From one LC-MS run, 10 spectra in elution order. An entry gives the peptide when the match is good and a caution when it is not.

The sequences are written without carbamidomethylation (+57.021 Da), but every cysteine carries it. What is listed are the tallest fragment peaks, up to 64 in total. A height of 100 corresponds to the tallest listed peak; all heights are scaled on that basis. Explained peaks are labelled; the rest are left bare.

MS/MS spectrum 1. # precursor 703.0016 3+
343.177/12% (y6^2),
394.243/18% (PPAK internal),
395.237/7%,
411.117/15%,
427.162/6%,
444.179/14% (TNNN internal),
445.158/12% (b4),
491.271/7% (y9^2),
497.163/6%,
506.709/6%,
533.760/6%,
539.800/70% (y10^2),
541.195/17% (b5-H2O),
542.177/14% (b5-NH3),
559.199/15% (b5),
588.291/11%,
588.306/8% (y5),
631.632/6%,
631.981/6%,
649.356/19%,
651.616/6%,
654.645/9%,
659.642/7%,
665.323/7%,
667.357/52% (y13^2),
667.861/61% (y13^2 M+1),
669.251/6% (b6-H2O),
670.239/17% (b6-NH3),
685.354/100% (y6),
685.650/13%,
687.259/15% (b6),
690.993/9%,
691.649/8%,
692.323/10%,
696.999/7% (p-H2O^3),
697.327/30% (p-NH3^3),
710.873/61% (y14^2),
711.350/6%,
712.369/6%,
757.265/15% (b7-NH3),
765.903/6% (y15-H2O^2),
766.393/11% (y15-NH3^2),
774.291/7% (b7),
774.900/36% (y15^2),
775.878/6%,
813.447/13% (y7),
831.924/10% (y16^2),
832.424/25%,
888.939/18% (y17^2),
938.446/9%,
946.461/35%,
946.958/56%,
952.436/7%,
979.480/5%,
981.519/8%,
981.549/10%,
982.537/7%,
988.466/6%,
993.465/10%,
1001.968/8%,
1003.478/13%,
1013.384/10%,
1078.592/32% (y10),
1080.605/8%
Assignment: N[Deamidated]TNNNQSPSAPPAKPPSTQR - tentative, 45%; alternatively NTN[Deamidated]NNQSPSAPPAKPPSTQR - tentative, 45%
The fragments leave the site open.
Observed mass: 2105.983 Da

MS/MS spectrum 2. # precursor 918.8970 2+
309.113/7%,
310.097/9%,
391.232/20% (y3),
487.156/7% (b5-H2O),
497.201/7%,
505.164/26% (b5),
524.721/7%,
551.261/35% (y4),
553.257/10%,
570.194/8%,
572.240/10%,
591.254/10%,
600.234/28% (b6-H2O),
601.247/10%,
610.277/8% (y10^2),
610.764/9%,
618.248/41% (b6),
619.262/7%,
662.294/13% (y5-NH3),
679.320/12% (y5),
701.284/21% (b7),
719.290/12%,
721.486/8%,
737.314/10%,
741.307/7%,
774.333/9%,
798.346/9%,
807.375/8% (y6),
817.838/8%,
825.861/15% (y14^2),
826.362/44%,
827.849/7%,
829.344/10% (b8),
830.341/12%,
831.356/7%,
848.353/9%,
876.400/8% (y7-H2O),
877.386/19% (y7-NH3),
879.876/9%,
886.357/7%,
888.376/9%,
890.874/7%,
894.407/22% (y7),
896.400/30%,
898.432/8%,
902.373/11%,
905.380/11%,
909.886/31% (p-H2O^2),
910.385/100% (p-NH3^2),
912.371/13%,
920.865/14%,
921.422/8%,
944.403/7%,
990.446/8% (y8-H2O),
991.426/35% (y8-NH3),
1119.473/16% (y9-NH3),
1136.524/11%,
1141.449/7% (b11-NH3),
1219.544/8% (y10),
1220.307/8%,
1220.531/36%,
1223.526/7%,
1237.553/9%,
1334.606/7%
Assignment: GEGTCIT[Dehydrated]QNSQQCMLK - tentative, 50%; alternatively GEGT[Dehydrated]CITQNSQQCMLK - doubtful, 30%; alternatively GE[Dehydrated]GTCITQNSQQCMLK - doubtful, 5%
The fragments leave the site open.
Observed mass: 1835.779 Da

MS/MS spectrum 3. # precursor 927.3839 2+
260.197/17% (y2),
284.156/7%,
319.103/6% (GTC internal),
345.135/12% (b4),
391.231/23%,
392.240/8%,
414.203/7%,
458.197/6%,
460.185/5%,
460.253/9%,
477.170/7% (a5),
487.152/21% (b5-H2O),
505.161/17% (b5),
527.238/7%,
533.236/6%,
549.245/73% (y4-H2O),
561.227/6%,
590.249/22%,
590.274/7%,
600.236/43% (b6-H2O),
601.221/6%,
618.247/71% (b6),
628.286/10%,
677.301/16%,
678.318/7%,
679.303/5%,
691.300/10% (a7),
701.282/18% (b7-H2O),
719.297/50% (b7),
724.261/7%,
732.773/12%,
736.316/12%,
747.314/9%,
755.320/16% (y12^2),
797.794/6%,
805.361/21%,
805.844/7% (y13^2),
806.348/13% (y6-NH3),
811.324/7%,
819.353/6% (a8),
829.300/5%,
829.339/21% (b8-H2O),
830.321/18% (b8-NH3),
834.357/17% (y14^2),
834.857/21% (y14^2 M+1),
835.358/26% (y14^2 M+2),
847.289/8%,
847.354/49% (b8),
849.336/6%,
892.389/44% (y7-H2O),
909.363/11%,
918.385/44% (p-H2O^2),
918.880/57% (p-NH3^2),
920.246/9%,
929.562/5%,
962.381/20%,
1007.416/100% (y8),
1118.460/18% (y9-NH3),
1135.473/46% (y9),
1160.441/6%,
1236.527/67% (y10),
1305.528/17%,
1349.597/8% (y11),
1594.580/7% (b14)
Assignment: GEGTCITQN[Ammonia-loss]SQQCM[Oxidation]LK - leaning, 65%; alternatively GEGTCITQNSQ[Ammonia-loss]QCM[Oxidation]LK - doubtful, 10%
The fragments leave the site open.
Observed mass: 1852.753 Da

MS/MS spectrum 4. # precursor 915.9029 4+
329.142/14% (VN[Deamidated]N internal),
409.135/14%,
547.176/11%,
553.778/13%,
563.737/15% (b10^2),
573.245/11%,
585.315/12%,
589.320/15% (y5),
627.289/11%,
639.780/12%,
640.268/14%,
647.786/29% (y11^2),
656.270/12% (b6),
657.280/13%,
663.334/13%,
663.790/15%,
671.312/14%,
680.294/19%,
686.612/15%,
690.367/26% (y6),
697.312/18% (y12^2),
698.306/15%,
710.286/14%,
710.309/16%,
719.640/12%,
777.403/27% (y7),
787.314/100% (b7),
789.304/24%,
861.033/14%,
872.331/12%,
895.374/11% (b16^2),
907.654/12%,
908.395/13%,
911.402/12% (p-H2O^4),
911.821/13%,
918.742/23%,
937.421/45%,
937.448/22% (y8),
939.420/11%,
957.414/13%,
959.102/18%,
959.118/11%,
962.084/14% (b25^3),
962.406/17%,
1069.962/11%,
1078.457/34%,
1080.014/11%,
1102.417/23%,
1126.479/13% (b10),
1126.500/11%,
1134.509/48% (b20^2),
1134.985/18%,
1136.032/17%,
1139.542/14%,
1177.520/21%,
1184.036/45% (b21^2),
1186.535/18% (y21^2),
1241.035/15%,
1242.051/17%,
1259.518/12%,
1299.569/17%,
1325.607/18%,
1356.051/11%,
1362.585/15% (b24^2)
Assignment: CIHSSAMPQNYQDSLGHEVIVN[Deamidated]NQCSTNSLQK - doubtful, 35%; alternatively CIHSSAMPQNYQDSLGHEVIVNN[Deamidated]QCSTNSLQK - doubtful, 30%; alternatively CIHSSAMPQNYQDSLGHEVIVNNQ[Deamidated]CSTNSLQK - doubtful, 15%
The fragments leave the site open.
Observed mass: 3659.582 Da

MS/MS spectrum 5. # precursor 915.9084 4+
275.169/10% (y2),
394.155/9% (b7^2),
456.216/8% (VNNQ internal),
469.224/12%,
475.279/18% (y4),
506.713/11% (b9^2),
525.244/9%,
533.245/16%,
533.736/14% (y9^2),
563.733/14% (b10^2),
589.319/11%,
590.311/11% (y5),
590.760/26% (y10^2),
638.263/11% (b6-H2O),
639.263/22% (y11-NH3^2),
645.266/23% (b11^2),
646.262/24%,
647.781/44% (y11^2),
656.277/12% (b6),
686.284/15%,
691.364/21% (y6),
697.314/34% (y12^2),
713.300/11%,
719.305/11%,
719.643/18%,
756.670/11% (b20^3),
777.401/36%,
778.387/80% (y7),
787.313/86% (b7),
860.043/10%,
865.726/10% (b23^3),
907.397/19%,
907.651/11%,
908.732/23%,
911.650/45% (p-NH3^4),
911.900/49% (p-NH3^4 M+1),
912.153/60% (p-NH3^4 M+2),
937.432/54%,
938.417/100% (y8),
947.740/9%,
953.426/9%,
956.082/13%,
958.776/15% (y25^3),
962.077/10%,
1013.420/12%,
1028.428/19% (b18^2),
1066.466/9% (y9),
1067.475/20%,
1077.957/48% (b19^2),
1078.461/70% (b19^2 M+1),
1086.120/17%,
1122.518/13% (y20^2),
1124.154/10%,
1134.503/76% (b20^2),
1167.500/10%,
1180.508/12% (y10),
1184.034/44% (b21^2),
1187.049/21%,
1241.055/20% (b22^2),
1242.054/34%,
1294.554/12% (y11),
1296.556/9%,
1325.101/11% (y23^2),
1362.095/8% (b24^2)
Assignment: CIHSSAMPQNYQDSLGHEVIVNNQCSTN[Deamidated]SLQK - fairly confident, 90%
Modified residues: deamidation on N28 | Intensity explained: 71% | Observed mass: 3659.604 Da

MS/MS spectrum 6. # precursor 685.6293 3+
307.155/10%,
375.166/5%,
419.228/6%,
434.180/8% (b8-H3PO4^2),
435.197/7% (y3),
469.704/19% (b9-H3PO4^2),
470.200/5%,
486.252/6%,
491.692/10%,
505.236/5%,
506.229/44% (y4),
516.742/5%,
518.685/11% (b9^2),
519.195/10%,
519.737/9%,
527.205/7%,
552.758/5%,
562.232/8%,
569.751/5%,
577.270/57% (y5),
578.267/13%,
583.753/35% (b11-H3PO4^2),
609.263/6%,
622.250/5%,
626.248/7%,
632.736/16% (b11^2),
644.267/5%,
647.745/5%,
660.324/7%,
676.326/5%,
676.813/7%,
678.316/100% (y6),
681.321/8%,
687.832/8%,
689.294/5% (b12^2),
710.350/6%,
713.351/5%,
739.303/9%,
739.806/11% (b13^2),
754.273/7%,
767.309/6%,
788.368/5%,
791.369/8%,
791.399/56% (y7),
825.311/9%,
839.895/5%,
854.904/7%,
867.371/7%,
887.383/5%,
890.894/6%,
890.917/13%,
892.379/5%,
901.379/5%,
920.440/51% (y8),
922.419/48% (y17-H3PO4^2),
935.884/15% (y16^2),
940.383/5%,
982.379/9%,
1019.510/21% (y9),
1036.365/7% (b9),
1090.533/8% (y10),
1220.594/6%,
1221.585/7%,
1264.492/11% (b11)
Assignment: IAS[Phospho]EM[Oxidation]AHEAVELTAAEMR - fairly confident, 85%
Modified residues: phosphorylation on S3 and oxidation on M5 | Intensity explained: 63% | Observed mass: 2053.866 Da

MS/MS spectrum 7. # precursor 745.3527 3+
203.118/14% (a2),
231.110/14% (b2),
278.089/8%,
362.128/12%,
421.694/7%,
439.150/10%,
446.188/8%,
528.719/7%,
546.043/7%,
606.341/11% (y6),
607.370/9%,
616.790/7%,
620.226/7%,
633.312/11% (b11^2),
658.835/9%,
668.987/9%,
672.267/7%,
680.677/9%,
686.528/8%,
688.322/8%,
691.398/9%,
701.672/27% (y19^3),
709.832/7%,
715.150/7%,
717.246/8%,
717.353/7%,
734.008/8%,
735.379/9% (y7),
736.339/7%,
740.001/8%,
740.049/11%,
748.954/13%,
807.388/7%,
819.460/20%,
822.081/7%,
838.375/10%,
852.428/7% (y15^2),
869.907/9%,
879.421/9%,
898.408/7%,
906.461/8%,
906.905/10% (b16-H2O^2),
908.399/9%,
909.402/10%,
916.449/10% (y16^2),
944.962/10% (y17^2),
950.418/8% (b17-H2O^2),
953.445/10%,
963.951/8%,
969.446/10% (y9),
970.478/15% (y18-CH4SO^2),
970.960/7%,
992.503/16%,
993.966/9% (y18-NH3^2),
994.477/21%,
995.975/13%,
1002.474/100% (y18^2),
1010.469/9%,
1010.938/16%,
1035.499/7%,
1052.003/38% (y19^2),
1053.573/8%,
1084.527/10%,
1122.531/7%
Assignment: MVN[Deamidated]GQEELHIISM[Oxidation]ETTSIGK - fairly confident, 90%
Modified residues: deamidation on N3 and oxidation on M13 | Intensity explained: 41% | Observed mass: 2233.036 Da

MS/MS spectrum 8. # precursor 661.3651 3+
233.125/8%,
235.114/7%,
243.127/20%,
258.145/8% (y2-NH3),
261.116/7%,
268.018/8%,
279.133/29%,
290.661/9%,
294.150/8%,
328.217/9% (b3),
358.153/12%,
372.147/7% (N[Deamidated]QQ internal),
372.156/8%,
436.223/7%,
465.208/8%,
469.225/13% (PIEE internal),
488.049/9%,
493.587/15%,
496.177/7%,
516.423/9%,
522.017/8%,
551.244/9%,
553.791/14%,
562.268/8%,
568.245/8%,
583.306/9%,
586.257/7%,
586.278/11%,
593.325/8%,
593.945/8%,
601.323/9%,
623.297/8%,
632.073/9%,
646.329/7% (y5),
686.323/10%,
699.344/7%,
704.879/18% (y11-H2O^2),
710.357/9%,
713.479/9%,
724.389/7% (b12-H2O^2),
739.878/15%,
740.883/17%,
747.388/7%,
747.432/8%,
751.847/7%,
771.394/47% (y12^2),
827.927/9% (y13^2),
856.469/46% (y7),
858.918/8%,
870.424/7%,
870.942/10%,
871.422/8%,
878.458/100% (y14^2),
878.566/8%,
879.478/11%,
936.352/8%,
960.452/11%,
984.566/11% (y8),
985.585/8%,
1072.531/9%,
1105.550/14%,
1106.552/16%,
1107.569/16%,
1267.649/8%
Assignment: LITIN[Deamidated]QQWKPIEELQK - tentative, 50%; alternatively LITINQ[Deamidated]QWKPIEELQK - doubtful, 20%; alternatively LITINQQ[Deamidated]WKPIEELQK - doubtful, 15%
The fragments leave the site open.
Observed mass: 1981.073 Da

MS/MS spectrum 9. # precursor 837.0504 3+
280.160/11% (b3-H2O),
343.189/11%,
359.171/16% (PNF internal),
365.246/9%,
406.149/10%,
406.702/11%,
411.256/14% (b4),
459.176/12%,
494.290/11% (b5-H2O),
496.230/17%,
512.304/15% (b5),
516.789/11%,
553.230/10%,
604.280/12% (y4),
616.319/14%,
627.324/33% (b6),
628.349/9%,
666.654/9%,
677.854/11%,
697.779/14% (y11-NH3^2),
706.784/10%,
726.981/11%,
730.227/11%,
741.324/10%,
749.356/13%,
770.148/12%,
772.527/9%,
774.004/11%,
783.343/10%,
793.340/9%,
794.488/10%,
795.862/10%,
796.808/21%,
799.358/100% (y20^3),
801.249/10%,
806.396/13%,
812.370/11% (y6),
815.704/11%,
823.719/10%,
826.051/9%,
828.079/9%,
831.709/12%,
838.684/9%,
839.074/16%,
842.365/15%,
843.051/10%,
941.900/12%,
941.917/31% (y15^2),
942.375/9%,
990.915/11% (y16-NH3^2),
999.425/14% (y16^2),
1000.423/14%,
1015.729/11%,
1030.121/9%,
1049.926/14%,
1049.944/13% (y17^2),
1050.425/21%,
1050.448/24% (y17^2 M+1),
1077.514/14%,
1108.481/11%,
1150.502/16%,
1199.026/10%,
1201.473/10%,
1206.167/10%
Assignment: IPSITDPNFIN[Ammonia-loss]NCLDAHNEWR - doubtful, 15%; alternatively IPSITDPN[Ammonia-loss]FINNCLDAHNEWR - doubtful, 15%; alternatively IPSITDPNFINN[Ammonia-loss]CLDAHNEWR - doubtful, 10%
The fragments leave the site open.
Observed mass: 2508.129 Da

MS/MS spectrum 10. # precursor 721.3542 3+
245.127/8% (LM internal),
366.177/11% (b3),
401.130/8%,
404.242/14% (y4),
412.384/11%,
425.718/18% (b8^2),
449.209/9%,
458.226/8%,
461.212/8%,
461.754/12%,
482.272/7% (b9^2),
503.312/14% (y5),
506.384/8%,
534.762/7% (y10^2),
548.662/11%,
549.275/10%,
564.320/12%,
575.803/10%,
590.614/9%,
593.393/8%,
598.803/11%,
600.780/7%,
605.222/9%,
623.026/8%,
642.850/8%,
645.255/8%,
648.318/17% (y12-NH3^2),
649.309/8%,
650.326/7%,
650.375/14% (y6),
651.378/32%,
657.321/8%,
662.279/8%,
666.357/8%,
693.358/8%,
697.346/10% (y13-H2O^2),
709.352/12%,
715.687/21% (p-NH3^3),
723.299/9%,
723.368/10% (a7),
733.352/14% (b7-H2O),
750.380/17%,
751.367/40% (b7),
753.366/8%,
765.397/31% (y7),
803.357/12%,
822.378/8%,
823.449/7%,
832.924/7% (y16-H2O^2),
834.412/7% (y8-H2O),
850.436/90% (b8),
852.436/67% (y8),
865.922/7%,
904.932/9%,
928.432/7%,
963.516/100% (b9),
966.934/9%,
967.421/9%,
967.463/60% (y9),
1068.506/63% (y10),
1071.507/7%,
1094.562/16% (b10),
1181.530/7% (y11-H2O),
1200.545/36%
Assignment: N[Deamidated]LHNITGVLMTDSDFVSAVK - leaning, 80%; alternatively NLHN[Deamidated]ITGVLMTDSDFVSAVK - doubtful, 5%
The fragments leave the site open.
Observed mass: 2161.041 Da

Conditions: Experimental condition: organism: Macaca fascicularis; material: sperm. Enzymatic digestion was performed using trypsin. MS used: timsTOF Pro.